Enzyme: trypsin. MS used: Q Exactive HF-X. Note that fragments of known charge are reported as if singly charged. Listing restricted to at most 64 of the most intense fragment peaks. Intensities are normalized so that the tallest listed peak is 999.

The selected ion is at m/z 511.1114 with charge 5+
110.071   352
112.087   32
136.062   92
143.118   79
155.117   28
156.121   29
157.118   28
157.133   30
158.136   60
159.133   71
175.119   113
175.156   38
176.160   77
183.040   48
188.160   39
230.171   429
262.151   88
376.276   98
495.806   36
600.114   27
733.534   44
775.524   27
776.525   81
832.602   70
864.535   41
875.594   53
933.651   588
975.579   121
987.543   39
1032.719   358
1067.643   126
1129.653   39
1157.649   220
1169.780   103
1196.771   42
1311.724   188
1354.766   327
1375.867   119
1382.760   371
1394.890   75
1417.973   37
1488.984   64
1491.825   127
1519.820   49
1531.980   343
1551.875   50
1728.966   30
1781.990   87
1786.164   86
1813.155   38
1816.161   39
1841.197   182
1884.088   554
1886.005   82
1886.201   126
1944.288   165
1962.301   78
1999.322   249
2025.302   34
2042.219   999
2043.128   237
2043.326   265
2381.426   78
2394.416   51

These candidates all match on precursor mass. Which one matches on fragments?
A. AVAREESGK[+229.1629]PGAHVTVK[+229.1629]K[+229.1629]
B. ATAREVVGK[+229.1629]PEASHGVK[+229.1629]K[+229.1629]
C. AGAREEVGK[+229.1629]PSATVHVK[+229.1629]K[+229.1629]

Option A.

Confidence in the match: 0.99
Annotation: H immonium (110.071) | R-NH3 immonium (112.087) | a2 (143.118) | tag ion (230.171) | y1 (376.276) | y2 (733.534) | y3 (832.602) | y4 (933.651) | y5 (1032.719) | a9 (1129.653) | b9 (1157.649) | y6 (1169.780) | b11 (1311.724) | a12 (1354.766) | b12 (1382.760) | y9 (1394.890) | a13 (1491.825) | b13 (1519.820) | y16 (2381.426)